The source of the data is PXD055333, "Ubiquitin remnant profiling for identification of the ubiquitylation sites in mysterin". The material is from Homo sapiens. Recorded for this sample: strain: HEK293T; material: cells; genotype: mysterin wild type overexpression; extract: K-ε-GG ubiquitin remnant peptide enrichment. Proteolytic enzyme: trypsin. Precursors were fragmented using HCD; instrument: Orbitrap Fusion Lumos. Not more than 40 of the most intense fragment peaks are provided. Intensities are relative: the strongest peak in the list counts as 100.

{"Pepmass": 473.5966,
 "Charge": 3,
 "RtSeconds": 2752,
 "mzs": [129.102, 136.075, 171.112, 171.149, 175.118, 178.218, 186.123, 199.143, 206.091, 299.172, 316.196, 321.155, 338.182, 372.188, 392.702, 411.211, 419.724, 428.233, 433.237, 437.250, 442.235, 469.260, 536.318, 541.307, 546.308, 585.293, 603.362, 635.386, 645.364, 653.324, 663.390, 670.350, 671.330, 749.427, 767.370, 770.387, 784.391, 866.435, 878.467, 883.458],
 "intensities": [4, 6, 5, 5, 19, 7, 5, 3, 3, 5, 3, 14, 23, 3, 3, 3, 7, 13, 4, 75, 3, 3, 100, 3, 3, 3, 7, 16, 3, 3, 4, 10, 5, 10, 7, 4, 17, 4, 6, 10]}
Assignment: IGQK(gg)ENVVVYR
Certainty: secure
PTMs: a diglycine remnant of ubiquitin on K4 | Molecular formula: C62H103N19O19 | Theoretical neutral mass: 1417.7678 Da | Error: +0.1 ppm | Cleavages seen: 9 of 10 | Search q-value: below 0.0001 | Species: Homo sapiens
Peak assignments: immonium Y at 136.075, b2 at 171.112, int. VV-CO at 171.149, y1 at 175.118, int. VV at 199.143, b3 at 299.172, y2-NH3 at 321.155, y2 at 338.182, int. K(gg)E at 372.188, b6^2+ at 392.702, y3 at 437.250, b7^2+ at 442.235, y4 at 536.318, b4 at 541.307, int. K(gg)ENV at 585.293, y5 at 635.386, b5-NH3 at 653.324, b5 at 670.350, y6 at 749.427, b6-NH3 at 767.370, b6 at 784.391, b7-NH3 at 866.435, y7 at 878.467, b7 at 883.458